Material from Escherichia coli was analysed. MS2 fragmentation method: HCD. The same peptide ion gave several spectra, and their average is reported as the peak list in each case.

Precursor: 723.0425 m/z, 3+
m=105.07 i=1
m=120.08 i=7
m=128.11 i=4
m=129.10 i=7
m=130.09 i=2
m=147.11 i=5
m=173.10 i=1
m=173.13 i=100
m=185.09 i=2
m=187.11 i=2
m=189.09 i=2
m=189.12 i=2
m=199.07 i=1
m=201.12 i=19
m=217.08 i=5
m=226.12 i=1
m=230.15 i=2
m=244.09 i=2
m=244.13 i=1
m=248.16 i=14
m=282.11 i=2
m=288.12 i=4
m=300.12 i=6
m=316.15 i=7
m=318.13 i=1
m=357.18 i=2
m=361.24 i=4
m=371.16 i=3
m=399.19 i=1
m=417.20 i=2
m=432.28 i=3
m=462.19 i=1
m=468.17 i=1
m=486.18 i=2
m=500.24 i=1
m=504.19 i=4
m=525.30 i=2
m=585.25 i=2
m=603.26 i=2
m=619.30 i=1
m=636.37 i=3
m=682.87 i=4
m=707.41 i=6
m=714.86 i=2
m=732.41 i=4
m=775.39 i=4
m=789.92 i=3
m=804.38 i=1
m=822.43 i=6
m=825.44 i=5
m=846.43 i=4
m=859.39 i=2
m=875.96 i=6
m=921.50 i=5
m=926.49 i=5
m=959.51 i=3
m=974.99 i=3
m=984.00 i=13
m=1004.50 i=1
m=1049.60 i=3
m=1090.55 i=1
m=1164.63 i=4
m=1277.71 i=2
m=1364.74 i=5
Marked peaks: 147.11 = y1 +K, 248.16 = y2 +T, 361.24 = y3 +I, 432.28 = y4 +A, 636.37 = y6 +GF, 707.41 = y7 +A, 822.43 = y8 +D, 921.50 = y9 +V, 1049.60 = y10 +K, 525.30 = y10(2+), 1164.63 = y11 +D, 1277.71 = y12 +L, 1364.74 = y13 +S, 682.87 = y13(2+), 732.41 = y14(2+) +V, 789.92 = y15(2+) +D, 825.44 = y16(2+) +A, 875.96 = y17(2+) +T, 926.49 = y18(2+) +T, 984.00 = y19(2+) +D, 201.12 = b2 +SI, 316.15 = b3 +D, 417.20 = b4 +T, 129.10 = y1-H2O, 130.09 = y1-NH3, 230.15 = y2-H2O, 974.99 = y19-H2O(2+), 399.19 = b4-H2O, 500.24 = b5-H2O, 173.13 = a2, 173.10 = TA internal, 187.11 = VS internal, 189.09 = DT-CO internal, 199.07 = DT-H2O internal, 217.08 = DT internal, 244.09 = DAG internal, 244.13 = DK internal, 288.12 = TAD internal, 300.12 = DTT-H2O internal, 318.13 = DTT internal, 120.08 = imm F
Assignment: SIDTTADVSLDKVDAGFAITK
Match confidence: very high
Alternatives: none found
Formula: C94H155N23O35 | Theoretical neutral mass: 2166.1056 Da | Intensity explained: 85% | Bond coverage: 18 of 20 | From protein: Peroxiredoxin OsmC (osmC, P0C0L2) | Position in protein: 77-97